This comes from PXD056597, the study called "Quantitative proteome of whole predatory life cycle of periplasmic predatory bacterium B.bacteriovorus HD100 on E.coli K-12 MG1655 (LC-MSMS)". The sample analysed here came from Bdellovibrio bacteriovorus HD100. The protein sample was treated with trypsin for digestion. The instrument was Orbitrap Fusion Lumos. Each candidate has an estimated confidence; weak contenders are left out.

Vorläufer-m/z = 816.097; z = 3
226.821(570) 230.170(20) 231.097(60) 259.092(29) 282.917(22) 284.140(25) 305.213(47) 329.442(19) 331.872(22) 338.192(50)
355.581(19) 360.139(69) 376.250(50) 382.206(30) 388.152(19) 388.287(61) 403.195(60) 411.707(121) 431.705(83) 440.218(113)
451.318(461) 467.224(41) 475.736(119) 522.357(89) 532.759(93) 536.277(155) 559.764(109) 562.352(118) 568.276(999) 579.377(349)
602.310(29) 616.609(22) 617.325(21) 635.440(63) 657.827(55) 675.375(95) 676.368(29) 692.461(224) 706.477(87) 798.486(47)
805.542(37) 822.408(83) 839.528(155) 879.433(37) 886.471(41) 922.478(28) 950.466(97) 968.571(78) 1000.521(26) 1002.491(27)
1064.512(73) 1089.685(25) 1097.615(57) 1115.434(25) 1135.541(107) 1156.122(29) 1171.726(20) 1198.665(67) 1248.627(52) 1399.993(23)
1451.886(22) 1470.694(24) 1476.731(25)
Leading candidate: [TMTpro]-AANNM[Oxidation]GANALTEEFLQK[TMTpro] (65%); alternatively [TMTpro]-AANNM[Oxidation]GANAITEEFLQK[TMTpro] (35%)
Mass alone cannot separate the I and L versions.
Peak labels (top candidate): 451.318 is y1 | 579.377 is y2 | 692.461 is y3 | 839.528 is y4 | 968.571 is y5 | 1097.615 is y6 | 1198.665 is y7 | 886.471 is y13++ | 376.250 is b1 | 675.375 is b4 | 822.408 is b5 | 879.433 is b6 | 950.466 is b7 | 1064.512 is b8 | 1135.541 is b9 | 1248.627 is b10 | 562.352 is y2-NH3 | 922.478 is a7 | 360.139 is internal-TEE | 305.213 is intact tag